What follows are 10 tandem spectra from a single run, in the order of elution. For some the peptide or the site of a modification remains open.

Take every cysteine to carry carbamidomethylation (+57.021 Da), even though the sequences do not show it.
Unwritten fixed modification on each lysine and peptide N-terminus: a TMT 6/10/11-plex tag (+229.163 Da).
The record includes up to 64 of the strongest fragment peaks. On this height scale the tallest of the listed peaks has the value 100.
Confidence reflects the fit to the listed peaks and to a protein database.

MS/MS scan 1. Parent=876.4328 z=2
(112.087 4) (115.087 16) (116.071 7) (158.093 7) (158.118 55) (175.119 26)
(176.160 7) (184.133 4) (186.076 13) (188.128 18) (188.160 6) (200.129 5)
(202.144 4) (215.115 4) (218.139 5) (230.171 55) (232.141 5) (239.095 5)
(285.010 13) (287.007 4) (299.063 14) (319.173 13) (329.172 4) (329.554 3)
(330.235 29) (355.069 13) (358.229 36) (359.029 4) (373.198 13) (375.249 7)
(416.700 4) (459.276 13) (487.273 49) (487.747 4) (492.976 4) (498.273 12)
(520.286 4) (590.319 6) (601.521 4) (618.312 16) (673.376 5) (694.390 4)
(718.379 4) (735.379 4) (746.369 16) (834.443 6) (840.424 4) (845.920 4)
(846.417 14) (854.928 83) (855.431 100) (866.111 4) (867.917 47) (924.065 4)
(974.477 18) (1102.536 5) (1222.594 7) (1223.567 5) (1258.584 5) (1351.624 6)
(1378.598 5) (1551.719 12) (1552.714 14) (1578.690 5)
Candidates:
1. QEMQEVQSSRSGR isolated at M+1 (prob. 55%)
2. QEMQEVQ[Deamidated]SSRSGR (prob. 35%)
Either deamidation, or the instrument picked a heavier isotope.
Protein: Heterogeneous nuclear ribonucleoproteins A2/B1 (Hnrnpa2b1, O88569)
Neutral mass: 1750.851 Da (M+1 peak)
Matched peaks (best match): 175.119 y1 +R; 232.141 y2 +G; 319.173 y3 +S; 358.229 b1 +Q; 487.273 b2 +E; 618.312 b3 +M; 746.369 b4 +Q; 974.477 b6 +EV; 1102.536 b7 +Q; 158.093 y1-17; 215.115 y2-17; 1258.584 b9-18; 330.235 a1; 459.276 a2; 590.319 a3; 718.379 a4; 112.087 imm R-17; 230.171 whole tag

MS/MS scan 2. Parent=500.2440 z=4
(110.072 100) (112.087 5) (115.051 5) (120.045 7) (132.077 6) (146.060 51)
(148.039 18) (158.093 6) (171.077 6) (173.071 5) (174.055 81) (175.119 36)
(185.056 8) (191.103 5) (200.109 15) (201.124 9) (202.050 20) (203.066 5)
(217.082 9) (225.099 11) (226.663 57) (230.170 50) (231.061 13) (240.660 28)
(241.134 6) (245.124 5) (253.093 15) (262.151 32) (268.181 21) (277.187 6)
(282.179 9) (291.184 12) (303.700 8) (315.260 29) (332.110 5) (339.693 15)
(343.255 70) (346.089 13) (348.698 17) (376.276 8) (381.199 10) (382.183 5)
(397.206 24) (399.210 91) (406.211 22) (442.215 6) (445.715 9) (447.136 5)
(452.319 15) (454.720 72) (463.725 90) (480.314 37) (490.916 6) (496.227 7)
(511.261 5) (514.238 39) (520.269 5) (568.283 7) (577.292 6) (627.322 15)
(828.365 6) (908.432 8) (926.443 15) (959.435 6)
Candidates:
1. LHTDDDLNW[Dioxidation]LDHSR (prob. 90%)
Formula: C82[13C]4H129N24[15N]O30
Cleavages seen: 13 of 13
Protein: Talin-2 (Tln2, Q71LX4)
Neutral mass: 1996.947 Da
Order not fixed by the main ion series: none
Matched peaks: 175.119 y1 +R; 262.151 y2 +S; 399.210 y3 +H; 200.109 y3(2+); 514.238 y4 +D; 627.322 y5 +L; 959.435 y7 +NW[Dioxidation]; 828.365 y13(2+); 343.255 b1 +L; 480.314 b2 +H; 240.660 b2(2+); 291.184 b3(2+) +T; 348.698 b4(2+) +D; 406.211 b5(2+) +D; 926.443 b6 +D; 463.725 b6(2+); 520.269 b7(2+) +L; 577.292 b8(2+) +N; 158.093 y1-17; 245.124 y2-17; 381.199 y3-18; 382.183 y3-17; 191.103 y3-18(2+); 496.227 y4-18; 282.179 b3-18(2+); 339.693 b4-18(2+); 397.206 b5-18(2+); 908.432 b6-18; 454.720 b6-18(2+); 511.261 b7-18(2+); 568.283 b8-18(2+); 315.260 a1; 452.319 a2; 203.066 int(DD-28); 217.082 int(TD); 225.099 int(HS); 231.061 int(DD); 253.093 int(DH); 332.110 int(TDD); 346.089 int(DDD); 447.136 int(TDDD); 110.072 imm H; 112.087 imm R-17; 230.170 whole tag

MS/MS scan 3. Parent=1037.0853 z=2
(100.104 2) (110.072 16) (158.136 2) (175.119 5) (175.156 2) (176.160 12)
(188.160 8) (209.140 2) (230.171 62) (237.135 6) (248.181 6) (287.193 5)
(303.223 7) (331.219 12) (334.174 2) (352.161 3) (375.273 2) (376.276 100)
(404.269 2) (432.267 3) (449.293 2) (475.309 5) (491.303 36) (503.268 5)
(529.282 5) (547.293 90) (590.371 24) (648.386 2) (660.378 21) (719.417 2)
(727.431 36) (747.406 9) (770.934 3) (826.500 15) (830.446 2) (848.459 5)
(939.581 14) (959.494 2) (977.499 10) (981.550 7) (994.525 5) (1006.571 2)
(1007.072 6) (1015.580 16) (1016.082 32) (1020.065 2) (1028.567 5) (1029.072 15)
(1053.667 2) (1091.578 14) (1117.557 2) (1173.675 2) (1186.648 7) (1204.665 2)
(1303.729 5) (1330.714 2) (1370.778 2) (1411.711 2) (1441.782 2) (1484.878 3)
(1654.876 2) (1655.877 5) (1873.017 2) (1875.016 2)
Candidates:
1. TTDISTERLVHVDK isolated at M+1 (prob. 90%)
Formula: C84[13C]8H156N22[15N]2O29
Cleavages seen: 13 of 13
Protein: Titin (Ttn, A2ASS6)
Neutral mass: 2072.156 Da (M+1 peak)
Order not fixed by the main ion series: none
Matched peaks: 376.276 y1 +K; 491.303 y2 +D; 590.371 y3 +V; 727.431 y4 +H; 826.500 y5 +V; 939.581 y6 +L; 331.219 b1 +T; 432.267 b2 +T; 547.293 b3 +D; 660.378 b4 +I; 747.406 b5 +S; 848.459 b6 +T; 977.499 b7 +E; 529.282 b3-18; 830.446 b6-18; 959.494 b7-18; 303.223 a1; 404.269 a2; 719.417 a5; 209.140 int(VH-28); 237.135 int(VH); 352.161 int(HVD); 110.072 imm H; 230.171 whole tag

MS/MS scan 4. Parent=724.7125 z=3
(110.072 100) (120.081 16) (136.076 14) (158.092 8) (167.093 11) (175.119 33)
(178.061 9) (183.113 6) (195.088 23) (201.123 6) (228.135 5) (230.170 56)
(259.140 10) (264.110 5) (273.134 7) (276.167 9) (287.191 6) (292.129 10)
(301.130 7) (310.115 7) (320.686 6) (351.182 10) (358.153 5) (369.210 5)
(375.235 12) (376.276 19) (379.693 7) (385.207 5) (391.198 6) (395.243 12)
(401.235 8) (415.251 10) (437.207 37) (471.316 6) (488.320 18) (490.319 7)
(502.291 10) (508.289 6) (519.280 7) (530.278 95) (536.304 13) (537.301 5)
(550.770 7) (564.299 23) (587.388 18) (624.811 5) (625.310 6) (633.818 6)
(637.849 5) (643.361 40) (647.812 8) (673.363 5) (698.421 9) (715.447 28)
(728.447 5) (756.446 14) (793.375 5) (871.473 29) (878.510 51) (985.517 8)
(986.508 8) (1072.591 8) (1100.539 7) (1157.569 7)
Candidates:
1. GQDLIDNN[Deamidated]GHYQVIVTR (prob. 95%)
Formula: C91[13C]4H151N26[15N]O31
Cleavages seen: 16 of 16
Protein: Titin (Ttn, A2ASS6)
Neutral mass: 2171.116 Da
Order not fixed by the main ion series: none
Matched peaks: 175.119 y1 +R; 276.167 y2 +T; 375.235 y3 +V; 488.320 y4 +I; 587.388 y5 +V; 715.447 y6 +Q; 878.510 y7 +Y; 508.289 y8(2+) +H; 1072.591 y9 +G; 287.191 b1 +G; 415.251 b2 +Q; 530.278 b3 +D; 643.361 b4 +L; 756.446 b5 +I; 871.473 b6 +D; 985.517 b7 +N; 1100.539 b8 +N[Deamidated]; 1157.569 b9 +G; 647.812 b10(2+) +H; 793.375 b12(2+) +YQ; 158.092 y1-17; 259.140 y2-17; 698.421 y6-17; 728.447 a5; 167.093 int(GH-28); 183.113 int(VT-18); 195.088 int(GH); 201.123 int(VT); 228.135 int(QV); 273.134 int(HY-28); 292.129 int(YQ); 301.130 int(HY); 310.115 int(N[Deamidated]GH); 358.153 int(GHY); 391.198 int(YQV); 110.072 imm H; 136.076 imm Y; 230.170 whole tag

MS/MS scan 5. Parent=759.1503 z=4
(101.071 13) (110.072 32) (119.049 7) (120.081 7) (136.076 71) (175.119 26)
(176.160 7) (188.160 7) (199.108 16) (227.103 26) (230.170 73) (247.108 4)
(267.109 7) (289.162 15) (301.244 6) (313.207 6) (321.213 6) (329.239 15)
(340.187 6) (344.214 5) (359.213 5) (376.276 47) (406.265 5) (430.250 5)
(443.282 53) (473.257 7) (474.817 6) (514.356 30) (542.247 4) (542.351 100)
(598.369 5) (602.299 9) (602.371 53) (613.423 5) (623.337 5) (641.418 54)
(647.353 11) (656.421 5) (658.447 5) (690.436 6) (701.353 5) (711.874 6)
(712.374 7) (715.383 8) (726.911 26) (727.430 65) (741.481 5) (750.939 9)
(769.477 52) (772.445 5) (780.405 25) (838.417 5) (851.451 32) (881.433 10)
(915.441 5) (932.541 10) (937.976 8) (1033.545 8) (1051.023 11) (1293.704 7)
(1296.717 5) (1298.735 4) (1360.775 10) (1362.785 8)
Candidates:
1. VNVVQYPELSDHEFIEEKENR isolated at M+1 (prob. 99%)
Formula: C129[13C]8H212N32[15N]2O43
Cleavages seen: 14 of 20
Protein: Anaphase-promoting complex subunit 1 (Anapc1, P53995)
Neutral mass: 3032.572 Da (M+1 peak)
Order not fixed by the main ion series: P7-E8, S10-D11, F14-I15, E16-E19
Matched peaks: 175.119 y1 +R; 289.162 y2 +N; 1033.545 y6; 1293.704 y8 +FI; 647.353 y8(2+); 711.874 y9(2+) +E; 780.405 y10(2+) +H; 881.433 y12(2+) +SD; 937.976 y13(2+) +L; 1051.023 y15(2+) +PE; 329.239 b1 +V; 443.282 b2 +N; 542.351 b3 +V; 641.418 b4 +V; 769.477 b5 +Q; 932.541 b6 +Y; 301.244 a1; 514.356 a3; 613.423 a4; 741.481 a5; 199.108 int(PE-28); 227.103 int(PE); 267.109 int(HE); 340.187 int(PEL); 542.247 int(PELSD); 101.071 imm Q; 110.072 imm H; 120.081 imm F; 136.076 imm Y; 230.170 whole tag; 712.374 y9(2+) 13C

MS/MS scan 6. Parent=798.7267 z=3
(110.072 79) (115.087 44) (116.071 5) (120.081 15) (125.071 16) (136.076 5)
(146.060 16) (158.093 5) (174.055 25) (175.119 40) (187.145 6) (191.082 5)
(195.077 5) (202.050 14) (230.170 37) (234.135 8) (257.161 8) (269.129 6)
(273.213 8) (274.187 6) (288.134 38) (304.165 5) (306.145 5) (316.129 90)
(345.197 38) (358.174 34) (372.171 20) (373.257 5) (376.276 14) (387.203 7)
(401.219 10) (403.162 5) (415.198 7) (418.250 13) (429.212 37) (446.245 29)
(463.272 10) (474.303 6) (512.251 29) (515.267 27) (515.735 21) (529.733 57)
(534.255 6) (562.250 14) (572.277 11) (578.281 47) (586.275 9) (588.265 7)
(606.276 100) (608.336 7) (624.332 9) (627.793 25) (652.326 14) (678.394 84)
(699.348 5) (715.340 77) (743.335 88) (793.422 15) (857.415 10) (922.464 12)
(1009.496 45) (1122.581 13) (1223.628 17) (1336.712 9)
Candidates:
1. DTCHPW[Dioxidation]LTISEDGFTVVR (prob. 90%)
Formula: C102[13C]4H161N26[15N]O34S
Cleavages seen: 15 of 17
Protein: Fibronectin type III and SPRY domain-containing protein 2 (Fsd2, Q8BZ52)
Neutral mass: 2393.158 Da
Order not fixed by the main ion series: P5-W6, G13-F14
Matched peaks: 175.119 y1 +R; 274.187 y2 +V; 373.257 y3 +V; 474.303 y4 +T; 678.394 y6 +GF; 793.422 y7 +D; 922.464 y8 +E; 1009.496 y9 +S; 1122.581 y10 +I; 1223.628 y11 +T; 1336.712 y12 +L; 345.197 b1 +D; 446.245 b2 +T; 606.276 b3 +C; 743.335 b4 +H; 372.171 b4(2+); 529.733 b6(2+) +PW[Dioxidation]; 586.275 b7(2+) +L; 158.093 y1-17; 257.161 y2-17; 588.265 b3-18; 627.793 b8-18(2+); 418.250 a2; 578.281 a3; 715.340 a4; 288.134 int(PW[Dioxidation]-28); 306.145 int(GFT); 316.129 int(PW[Dioxidation]); 429.212 int(PW[Dioxidation]L); 110.072 imm H; 120.081 imm F; 230.170 whole tag

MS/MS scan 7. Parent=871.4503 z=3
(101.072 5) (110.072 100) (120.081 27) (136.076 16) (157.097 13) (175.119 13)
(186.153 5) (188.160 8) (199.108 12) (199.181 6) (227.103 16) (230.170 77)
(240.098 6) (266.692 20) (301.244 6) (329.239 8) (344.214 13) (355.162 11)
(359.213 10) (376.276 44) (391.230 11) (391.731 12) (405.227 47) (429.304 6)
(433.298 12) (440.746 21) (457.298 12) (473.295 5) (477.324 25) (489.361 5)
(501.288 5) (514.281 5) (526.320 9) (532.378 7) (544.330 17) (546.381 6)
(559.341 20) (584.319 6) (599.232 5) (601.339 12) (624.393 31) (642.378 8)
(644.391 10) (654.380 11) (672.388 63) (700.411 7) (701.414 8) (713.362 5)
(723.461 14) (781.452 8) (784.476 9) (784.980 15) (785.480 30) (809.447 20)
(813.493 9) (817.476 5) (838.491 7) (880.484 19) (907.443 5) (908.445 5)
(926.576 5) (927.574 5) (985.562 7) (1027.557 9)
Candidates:
1. NLSQHAFPEQEDFDVFTK isolated at M+2 (prob. 99%)
Formula: C113[13C]8H178N26[15N]2O36
Cleavages seen: 13 of 17
Protein: BMP-2-inducible protein kinase (Bmp2k, Q91Z96)
Neutral mass: 2611.329 Da (M+2 peak)
Order not fixed by the main ion series: P8-D12
Matched peaks: 376.276 y1 +K; 477.324 y2 +T; 624.393 y3 +F; 723.461 y4 +V; 838.491 y5 +D; 985.562 y6 +F; 344.214 b1 +N; 457.298 b2 +L; 544.330 b3 +S; 672.388 b4 +Q; 809.447 b5 +H; 405.227 b5(2+); 880.484 b6 +A; 440.746 b6(2+); 1027.557 b7 +F; 514.281 b7(2+); 526.320 b3-18; 654.380 b4-18; 429.304 a2; 644.391 a4; 781.452 a5; 199.108 int(PE-28); 227.103 int(PE); 355.162 int(PEQ); 599.232 int(PEQED); 101.072 imm Q; 110.072 imm H; 120.081 imm F; 230.170 whole tag

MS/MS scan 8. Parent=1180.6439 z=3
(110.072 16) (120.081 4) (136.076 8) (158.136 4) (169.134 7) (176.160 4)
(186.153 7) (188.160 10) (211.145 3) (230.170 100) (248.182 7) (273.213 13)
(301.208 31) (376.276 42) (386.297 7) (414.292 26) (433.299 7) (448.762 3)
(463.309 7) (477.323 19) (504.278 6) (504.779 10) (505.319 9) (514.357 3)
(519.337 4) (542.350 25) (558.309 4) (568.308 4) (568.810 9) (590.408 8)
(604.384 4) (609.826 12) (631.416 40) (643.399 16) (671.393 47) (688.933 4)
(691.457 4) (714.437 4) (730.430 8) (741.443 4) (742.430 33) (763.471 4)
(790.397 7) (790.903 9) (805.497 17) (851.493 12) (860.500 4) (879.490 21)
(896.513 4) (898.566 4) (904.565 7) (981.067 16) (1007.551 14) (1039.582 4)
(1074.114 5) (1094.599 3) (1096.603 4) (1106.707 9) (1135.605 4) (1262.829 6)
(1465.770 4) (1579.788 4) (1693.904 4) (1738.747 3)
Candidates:
1. ALQEAHQQTLDDLQAEE[Methyl]DKVNTLTK (prob. 45%)
2. ALQEAHQQTLDDLQAE[Methyl]EDKVNTLTK (prob. 40%)
3. ALQEAHQQTLDDLQAEED[Methyl]KVNTLTK (prob. 5%)
The fragments leave the site open.
Neutral mass: 3538.910 Da
Matched peaks (best match): 376.276 y1 +K; 477.323 y2 +T; 590.408 y3 +L; 691.457 y4 +T; 805.497 y5 +N; 904.565 y6 +V; 631.416 y7(2+) +K; 688.933 y8(2+) +D; 860.500 y11(2+) +AEE[Methyl]; 981.067 y13(2+) +LQ; 301.208 b1 +A; 414.292 b2 +L; 542.350 b3 +Q; 671.393 b4 +E; 742.430 b5 +A; 879.490 b6 +H; 1007.551 b7 +Q; 504.278 b7(2+); 1135.605 b8 +Q; 568.308 b8(2+); 1579.788 b12; 790.397 b12(2+); 851.493 y11-18(2+); 609.826 b9-18(2+); 273.213 a1; 386.297 a2; 514.357 a3; 643.399 a4; 714.437 a5; 110.072 imm H; 230.170 whole tag; 790.903 b12(2+) 13C

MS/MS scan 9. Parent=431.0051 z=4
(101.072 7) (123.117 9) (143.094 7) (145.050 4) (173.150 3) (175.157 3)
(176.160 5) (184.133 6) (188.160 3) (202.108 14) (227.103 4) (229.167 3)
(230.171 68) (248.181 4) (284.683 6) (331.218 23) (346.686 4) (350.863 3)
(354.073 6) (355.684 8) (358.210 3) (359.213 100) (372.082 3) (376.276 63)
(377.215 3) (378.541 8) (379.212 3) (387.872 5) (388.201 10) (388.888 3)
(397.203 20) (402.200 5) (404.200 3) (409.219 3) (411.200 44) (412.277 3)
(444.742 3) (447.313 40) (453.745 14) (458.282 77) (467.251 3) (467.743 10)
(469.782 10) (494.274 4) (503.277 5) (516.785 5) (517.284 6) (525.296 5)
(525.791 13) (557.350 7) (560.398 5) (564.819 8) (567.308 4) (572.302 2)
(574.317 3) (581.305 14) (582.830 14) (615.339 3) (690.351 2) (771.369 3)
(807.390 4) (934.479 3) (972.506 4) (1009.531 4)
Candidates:
1. EVVPELVQLAK plus a calcium ion in place of two protons (+37.947 Da), site not determined (prob. 90%)
Protein: Protein unc-45 homolog B (Unc45b, Q8CGY6)
Neutral mass: 1719.991 Da
Matched peaks: 376.276 y1 +K; 447.313 y2 +A; 560.398 y3 +L; 582.830 y8(2+); 359.213 b1 +E; 458.282 b2 +V; 557.350 b3 +V; 934.479 b6 +PE[Cation:Ca]L; 525.296 y7-18(2+); 525.791 y7-17(2+); 574.317 y8-17(2+); 331.218 a1; 101.072 imm Q; 230.171 whole tag

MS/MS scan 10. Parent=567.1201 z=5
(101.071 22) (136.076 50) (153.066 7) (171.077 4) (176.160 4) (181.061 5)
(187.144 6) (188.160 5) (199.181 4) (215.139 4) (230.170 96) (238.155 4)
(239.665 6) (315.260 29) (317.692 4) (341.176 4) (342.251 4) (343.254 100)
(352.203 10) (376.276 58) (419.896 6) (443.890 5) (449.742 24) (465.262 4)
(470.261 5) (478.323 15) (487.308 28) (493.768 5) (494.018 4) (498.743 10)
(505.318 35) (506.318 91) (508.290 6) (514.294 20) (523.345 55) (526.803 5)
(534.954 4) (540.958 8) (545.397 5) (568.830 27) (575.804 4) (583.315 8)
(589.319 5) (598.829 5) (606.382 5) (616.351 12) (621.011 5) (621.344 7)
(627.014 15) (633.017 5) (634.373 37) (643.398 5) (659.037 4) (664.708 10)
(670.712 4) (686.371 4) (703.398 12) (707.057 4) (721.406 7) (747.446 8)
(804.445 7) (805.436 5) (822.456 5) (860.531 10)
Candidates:
1. LYQSTLLQDGLKDLLEEK + a calcium ion in place of two protons (+37.947 Da) (site open) (prob. 90%)
Protein: Kelch-like protein 41 (Klhl41, A2AUC9)
Neutral mass: 2830.564 Da
Matched peaks: 376.276 y1 +K; 505.318 y2 +E; 747.446 y4 +LE; 860.531 y5 +L; 514.294 y9(3+); 633.017 y12(3+) +LQD; 670.712 y13(3+) +L; 343.254 b1 +L; 506.318 b2 +Y; 634.373 b3 +Q; 721.406 b4 +S; 822.456 b5 +T; 487.308 y2-18; 616.351 y3-18; 498.743 y6-17(2+); 703.398 b4-18; 804.445 b5-18; 805.436 b5-17; 315.260 a1; 478.323 a2; 606.382 a3; 187.144 int(TL-28); 215.139 int(TL); 470.261 int(LLQD); 643.398 int(DGLK); 101.071 imm Q; 136.076 imm Y; 230.170 whole tag

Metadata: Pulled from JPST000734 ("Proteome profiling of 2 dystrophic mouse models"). The material is from Mus musculus. Sample details: strain: C57BL/6 background; material: tibialis anterior muscle; health: mixed: healthy and Duchenne muscular dystrophy models; multiplexed genotypes: wild type, mdx, mdx52 (3 mice each); fraction: IEF fraction 45. enzyme=trypsin. The measurements used Q Exactive as the mass spectrometer and HCD for fragmentation.